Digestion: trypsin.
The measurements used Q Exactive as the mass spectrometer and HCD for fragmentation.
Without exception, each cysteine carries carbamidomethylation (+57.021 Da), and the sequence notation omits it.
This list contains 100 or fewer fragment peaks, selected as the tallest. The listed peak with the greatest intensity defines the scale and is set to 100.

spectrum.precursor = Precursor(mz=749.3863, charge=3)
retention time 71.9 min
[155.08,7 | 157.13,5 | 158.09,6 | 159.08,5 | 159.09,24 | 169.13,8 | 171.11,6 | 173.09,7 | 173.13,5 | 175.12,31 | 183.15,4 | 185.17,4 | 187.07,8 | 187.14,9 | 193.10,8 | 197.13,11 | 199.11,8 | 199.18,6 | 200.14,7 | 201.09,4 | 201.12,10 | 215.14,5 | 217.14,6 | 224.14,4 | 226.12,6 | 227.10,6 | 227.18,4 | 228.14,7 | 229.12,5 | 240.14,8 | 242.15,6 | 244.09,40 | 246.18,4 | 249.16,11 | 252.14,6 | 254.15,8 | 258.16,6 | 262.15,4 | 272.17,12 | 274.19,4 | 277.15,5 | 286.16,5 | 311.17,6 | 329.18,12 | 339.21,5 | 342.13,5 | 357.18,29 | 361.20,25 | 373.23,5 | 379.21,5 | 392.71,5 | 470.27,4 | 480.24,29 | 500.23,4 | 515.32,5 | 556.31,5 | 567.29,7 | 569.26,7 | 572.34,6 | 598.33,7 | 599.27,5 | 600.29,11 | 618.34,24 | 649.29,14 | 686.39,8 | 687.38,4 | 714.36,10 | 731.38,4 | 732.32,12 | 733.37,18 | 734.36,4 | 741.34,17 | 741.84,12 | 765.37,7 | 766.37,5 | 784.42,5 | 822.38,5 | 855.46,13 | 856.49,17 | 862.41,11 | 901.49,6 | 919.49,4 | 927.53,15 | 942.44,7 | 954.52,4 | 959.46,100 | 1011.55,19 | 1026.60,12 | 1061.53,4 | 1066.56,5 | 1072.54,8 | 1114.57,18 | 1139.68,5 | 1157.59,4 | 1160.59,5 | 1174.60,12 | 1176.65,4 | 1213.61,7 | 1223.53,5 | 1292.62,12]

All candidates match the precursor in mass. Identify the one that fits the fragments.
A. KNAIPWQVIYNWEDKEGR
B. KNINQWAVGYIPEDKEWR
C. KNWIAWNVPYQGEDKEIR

Option B, KNINQWAVGYIPEDKEWR. Compare the matched b and y ions: 1 for A, 17 for B and 1 for C.

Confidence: confident
Assigned peaks: 158.09 [y1-NH3], 159.09 [imm. W], 175.12 [y1], 226.12 [b2-NH3], 228.14 [internal AVG], 339.21 [b3-NH3], 342.13 [internal PED], 361.20 [y2], 392.71 [b6²⁺], 470.27 [b4], 480.24 [y7²⁺], 500.23 [internal NQWA], 598.33 [b5], 599.27 [internal PEDKE], 618.34 [y4], 733.37 [y5], 784.42 [b6], 855.46 [b7], 862.41 [y6], 942.44 [y7-NH3], 954.52 [b8], 959.46 [y7], 1011.55 [b9], 1072.54 [y8], 1157.59 [b10-NH3], 1174.60 [b10], 1292.62 [y10]